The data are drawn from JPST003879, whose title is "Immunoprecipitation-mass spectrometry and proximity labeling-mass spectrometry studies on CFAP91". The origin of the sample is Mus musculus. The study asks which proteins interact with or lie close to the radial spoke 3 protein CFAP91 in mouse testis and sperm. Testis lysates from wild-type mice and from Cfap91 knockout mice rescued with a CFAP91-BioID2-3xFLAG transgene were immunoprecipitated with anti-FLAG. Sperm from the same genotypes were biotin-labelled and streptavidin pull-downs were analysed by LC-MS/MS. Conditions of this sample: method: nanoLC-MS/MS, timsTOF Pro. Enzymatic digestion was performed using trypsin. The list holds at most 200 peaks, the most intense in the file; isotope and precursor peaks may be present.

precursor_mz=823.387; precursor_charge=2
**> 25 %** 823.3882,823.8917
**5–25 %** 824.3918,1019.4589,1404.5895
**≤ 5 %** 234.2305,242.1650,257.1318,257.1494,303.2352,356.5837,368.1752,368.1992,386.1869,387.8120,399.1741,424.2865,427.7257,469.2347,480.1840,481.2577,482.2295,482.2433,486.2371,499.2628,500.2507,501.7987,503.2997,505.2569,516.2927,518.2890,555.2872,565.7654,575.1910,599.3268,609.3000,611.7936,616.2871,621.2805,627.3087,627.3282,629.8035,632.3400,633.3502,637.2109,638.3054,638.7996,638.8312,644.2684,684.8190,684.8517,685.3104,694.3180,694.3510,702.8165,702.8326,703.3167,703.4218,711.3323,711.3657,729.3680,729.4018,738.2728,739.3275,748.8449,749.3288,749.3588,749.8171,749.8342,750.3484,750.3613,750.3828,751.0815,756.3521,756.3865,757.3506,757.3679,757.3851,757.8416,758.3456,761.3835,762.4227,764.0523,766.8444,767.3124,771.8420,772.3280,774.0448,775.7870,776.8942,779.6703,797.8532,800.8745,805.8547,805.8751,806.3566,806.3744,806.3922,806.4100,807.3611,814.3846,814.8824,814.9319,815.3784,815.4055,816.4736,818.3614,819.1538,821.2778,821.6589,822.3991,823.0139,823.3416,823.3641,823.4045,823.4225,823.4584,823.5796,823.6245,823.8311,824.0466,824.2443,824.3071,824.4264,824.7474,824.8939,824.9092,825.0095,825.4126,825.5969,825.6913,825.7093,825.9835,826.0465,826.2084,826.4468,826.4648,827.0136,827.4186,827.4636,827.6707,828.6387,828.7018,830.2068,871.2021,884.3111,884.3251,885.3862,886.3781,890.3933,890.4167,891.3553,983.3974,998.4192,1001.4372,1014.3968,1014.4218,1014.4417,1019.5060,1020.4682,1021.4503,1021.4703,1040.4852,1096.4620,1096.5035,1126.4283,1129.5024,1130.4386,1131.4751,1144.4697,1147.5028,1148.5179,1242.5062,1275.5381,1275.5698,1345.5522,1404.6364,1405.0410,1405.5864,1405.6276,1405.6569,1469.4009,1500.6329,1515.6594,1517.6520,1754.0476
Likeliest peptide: LQEQQEEEEEARK - almost certain, 99%
Elemental formula: C66H108N20O29 | Monoisotopic mass: 1644.7591 Da | Intensity explained: 44% | Bonds covered: 10 of 12 | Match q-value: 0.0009 | From protein: Myosin-10 (Myh10, Q61879) | Position in protein: 1348-1360 | Taxon: Mus musculus | Observed mass: 1644.759 Da | Peptide ends: one end was not made by the enzyme | Order taken from the database: E10-R12
Labelled peaks: b4-NH3+ at 482.2295; y4+ at 503.2997; b5-H2O+ at 609.3000; b5+ at 627.3087; y5+ at 632.3400; y10++ at 638.3054; y11++ at 702.8165; y11++ isotope at 703.3167; b6-NH3+ at 739.3275; b12++ at 750.3484; b6+ at 756.3521; b6+ isotope at 757.3506; y12-H2O++ at 757.8416; y12-NH3++ at 758.3456; y6+ at 761.3835; y12++ at 766.8444; parent-H2O++ at 814.3846; parent-NH3++ at 814.8824; parent-NH3++ isotope at 815.3784; parent++ at 823.3882; b7+ at 885.3862; y7+ at 890.4167; y8-H2O+ at 1001.4372; b8+ at 1014.4218; y8+ at 1019.4589; y8+ isotope at 1020.4682; y8+ 2nd isotope at 1021.4703; y9-H2O+ at 1129.5024; y9+ at 1147.5028; y10+ at 1275.5698; y11+ at 1404.6364; y12-NH3+ at 1515.6594